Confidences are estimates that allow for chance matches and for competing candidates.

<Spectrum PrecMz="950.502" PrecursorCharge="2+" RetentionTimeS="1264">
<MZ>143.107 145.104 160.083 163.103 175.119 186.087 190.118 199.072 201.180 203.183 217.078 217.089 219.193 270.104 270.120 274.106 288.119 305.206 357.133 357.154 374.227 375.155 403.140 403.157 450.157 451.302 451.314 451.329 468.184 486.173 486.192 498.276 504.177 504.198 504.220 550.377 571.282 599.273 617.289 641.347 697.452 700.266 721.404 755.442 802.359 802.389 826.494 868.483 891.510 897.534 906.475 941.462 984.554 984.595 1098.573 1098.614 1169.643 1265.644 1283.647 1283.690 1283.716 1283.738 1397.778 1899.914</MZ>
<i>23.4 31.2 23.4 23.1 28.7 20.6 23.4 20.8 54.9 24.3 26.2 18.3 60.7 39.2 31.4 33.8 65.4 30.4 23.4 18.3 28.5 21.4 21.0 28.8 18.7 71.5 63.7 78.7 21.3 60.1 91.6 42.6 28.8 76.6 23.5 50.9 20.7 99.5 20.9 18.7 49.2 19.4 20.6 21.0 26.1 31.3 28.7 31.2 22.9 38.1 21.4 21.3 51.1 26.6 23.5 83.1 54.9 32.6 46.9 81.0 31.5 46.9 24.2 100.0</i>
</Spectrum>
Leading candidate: [Acetyl]-SSADTINANSAEFVK[iTRAQ8plex] (confidence 0.99)
PTMs: acetylation on the N-terminus and an iTRAQ 8-plex tag on K15 | Elemental formula: C74[13C]7H130N21[15N]O30 | Calculated monoisotopic mass: 1898.9528 Da | Matched intensity: 42% | Cleavages seen: 13 of 14 | From protein: BCNT-C domain-containing protein (Ahy_A01g001137, A0A445EMK3)
Identified fragments:
186.087: int(NA)
199.072: b2-H2O
217.078: b2
270.104: b3-H2O
288.119: b3
403.140: b4
451.314: y1
486.192: b5-H2O
504.198: b5
550.377: y2
599.273: b6-H2O
617.289: b6
697.452: y3
802.359: b8
826.494: y4
897.534: y5
941.462: prec-H2O^2+
984.554: y6
1098.614: y7
1169.643: y8
1283.690: y9

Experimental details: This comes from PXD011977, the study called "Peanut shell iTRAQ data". The sample was prepared from Arachis hypogaea. Conditions of this sample: run type: fraction series; material: shell; extract: high-pH reversed-phase peptide fraction; itraq channels: mixed treatment conditions. The enzyme used for digestion was trypsin. Spectra from TripleTOF 5600.